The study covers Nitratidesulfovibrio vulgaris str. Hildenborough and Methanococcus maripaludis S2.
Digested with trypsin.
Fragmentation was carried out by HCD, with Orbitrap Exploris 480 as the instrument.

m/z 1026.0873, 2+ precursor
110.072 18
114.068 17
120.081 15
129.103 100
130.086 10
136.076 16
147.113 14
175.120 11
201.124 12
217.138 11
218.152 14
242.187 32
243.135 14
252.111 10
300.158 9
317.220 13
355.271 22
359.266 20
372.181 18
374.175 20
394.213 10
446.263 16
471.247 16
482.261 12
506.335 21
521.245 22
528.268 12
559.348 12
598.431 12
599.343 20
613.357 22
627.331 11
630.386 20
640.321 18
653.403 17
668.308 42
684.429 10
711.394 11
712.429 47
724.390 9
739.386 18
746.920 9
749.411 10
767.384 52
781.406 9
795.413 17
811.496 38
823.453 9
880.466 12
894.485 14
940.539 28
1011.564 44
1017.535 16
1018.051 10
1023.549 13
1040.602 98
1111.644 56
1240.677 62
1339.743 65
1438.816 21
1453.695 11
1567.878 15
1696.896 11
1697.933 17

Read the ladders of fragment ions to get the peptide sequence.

Precursor record: m/z 1026.0873 | charge 2+ | neutral mass 2050.160 Da.

y series, reading in from the C-terminus, initial value water plus a proton (19.018):
y1 147.113: +128.095 = K
y2 218.152: +71.039 = A
y3 317.220: +99.068 = V
y4 446.263: +129.043 = E
y5 559.348: +113.085 = L/I
y6 630.386: +71.038 = A
y? 1040.602: +410.216 = an unassigned stretch
y? 1111.644: +71.042 = A
y? 1240.677: +129.033 = E
y? 1339.743: +99.066 = V
y? 1438.816: +99.073 = V
y? 1567.878: +129.062 = E
Step from the final y ion to the whole peptide (MH+): 483.29 = an unassigned stretch

The b ladder begins at 1.007 (a proton) and is read from the N-terminus:
b2 242.187: +241.180 = possibly K + L/I
b3 355.271: +113.084 = L/I
b5 613.357: +258.086 = tentatively E + E
b6 712.429: +99.072 = V
b7 811.496: +99.067 = V
b8 940.539: +129.043 = E
b9 1011.564: +71.025 = A

b 355.271 plus y 1567.878 differs from the neutral mass plus two protons by 129.03 = E

Partial sequence: (241.180 Da)LEEVVEA(410.216 Da)ALEVAK. L is written for L/I.

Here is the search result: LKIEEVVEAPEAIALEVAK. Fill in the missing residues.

241.180 = LK (calculated 241.179)
410.216 = PEAI (calculated 410.217)
Total: 2050.156 Da calculated, 2050.160 Da from the precursor.

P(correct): 99%
Peak identities: 129.103: y1-18; 130.086: y1-17; 147.113: y1; 201.124: y2-17; 218.152: y2; 242.187: b2; 243.135: IE internal; 300.158: VEA internal; 317.220: y3; 355.271: b3; 372.181: IEE internal; 446.263: y4; 471.247: IEEV internal; 482.261: PEAIA internal; 559.348: y5; 613.357: b5; 630.386: y6; 684.429: a6; 711.394: b13^2; 712.429: b6; 746.920: b14^2; 811.496: b7; 940.539: b8; 1011.564: b9; 1040.602: y10; 1111.644: y11; 1240.677: y12; 1339.743: y13; 1438.816: y14; 1567.878: y15; 1696.896: y16